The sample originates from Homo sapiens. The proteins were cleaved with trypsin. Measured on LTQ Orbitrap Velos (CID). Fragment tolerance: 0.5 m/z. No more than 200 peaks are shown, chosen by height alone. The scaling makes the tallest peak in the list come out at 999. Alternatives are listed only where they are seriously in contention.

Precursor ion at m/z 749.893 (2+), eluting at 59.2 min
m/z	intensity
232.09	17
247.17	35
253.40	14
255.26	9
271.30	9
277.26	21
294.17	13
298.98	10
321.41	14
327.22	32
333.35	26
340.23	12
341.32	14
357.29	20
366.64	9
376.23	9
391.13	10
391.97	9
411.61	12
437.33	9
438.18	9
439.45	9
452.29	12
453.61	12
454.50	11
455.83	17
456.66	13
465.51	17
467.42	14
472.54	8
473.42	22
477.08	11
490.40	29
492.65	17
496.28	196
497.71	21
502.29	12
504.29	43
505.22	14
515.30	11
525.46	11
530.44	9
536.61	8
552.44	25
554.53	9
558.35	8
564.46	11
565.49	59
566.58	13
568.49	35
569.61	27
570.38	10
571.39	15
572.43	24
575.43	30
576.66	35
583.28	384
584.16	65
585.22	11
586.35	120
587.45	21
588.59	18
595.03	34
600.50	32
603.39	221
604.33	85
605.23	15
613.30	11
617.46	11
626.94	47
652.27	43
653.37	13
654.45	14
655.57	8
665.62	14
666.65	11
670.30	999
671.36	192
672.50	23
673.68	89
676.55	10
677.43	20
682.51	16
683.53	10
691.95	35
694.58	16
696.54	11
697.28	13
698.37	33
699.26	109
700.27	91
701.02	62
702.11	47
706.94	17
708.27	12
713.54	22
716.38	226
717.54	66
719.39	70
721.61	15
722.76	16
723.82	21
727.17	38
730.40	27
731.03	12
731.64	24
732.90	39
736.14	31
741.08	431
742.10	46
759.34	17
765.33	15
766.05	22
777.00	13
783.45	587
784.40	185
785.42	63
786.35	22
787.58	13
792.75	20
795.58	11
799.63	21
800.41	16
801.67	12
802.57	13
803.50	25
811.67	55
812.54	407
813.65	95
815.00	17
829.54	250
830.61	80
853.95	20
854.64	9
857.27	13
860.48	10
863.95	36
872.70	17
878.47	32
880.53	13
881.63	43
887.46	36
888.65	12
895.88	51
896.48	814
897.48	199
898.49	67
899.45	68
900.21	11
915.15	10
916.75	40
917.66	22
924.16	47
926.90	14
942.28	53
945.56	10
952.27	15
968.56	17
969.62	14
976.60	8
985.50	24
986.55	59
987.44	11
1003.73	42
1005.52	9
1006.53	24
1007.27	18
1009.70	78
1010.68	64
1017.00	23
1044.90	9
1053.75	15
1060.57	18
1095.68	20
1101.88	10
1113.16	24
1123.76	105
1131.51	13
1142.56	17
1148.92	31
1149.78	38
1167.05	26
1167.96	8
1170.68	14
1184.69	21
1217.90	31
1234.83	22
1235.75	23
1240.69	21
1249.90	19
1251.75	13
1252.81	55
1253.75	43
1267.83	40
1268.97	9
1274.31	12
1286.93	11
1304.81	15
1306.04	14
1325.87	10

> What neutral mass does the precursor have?
That works out to 1497.771 Da: (m/z − 1.00728) × 2.

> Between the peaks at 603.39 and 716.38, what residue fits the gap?
It works out to 112.99, which fits leucine or isoleucine (L/I) (residue mass 113.08).

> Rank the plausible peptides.
VFENILLSSYTGR
Match confidence: 99%

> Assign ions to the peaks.
247.17  b2+
333.35  y3+
490.40  b4+
496.28  y4+
575.43  a5+
583.28  y5+
584.16  y5+ M+1
586.35  b5-NH3+
587.45  b5-NH3+ M+1
603.39  b5+
604.33  b5+ M+1
670.30  y6+
671.36  y6+ M+1
698.37  b6-H2O+
699.26  b6-NH3+
716.38  b6+
717.54  b6+ M+1
741.08  precursor-H2O++
783.45  y7+
784.40  y7+ M+1
812.54  b7-NH3+
813.65  b7-NH3+ M+1
829.54  b7+
830.61  b7+ M+1
878.47  y8-H2O+
896.48  y8+
897.48  y8+ M+1
899.45  b8-NH3+
985.50  b9-H2O+
986.55  b9-NH3+
987.44  b9-NH3+ M+1
1003.73  b9+
1123.76  y10+
1267.83  b11+
1268.97  b11+ M+1

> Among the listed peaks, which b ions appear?
b2, b4, b5, b6, b7, b9 and b11.

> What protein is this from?
Zinc finger and BTB domain-containing protein 43 (ZBTB43, O43298), residues 80 to 92.